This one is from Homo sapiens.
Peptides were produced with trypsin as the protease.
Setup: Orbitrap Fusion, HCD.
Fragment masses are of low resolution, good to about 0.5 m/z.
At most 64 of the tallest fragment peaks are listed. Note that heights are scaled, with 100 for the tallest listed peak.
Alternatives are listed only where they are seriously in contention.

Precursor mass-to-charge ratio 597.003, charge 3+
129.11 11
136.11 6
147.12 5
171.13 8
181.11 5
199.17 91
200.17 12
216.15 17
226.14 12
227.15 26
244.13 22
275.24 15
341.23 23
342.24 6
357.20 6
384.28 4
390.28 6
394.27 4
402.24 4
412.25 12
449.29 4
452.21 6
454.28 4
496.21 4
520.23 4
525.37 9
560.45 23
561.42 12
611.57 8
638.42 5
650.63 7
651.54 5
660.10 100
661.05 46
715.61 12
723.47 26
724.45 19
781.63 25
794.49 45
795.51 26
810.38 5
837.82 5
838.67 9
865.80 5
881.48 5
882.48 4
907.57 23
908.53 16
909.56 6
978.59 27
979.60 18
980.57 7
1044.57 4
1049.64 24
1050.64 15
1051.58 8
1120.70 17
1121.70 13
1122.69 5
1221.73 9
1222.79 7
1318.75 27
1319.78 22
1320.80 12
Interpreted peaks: 147.12 [y1 +K] | 244.13 [y4^2+ +KLV] | 1120.70 [y11] | 660.10 [y13^2+ +QA] | 838.67 [y16^2+ +QVE] | 341.23 [b3 +LQV] | 129.11 [y1-18] | 1121.70 [y11 13C]
What it could be:
1) LQVEQAPHSSPGAKLVK, 0.65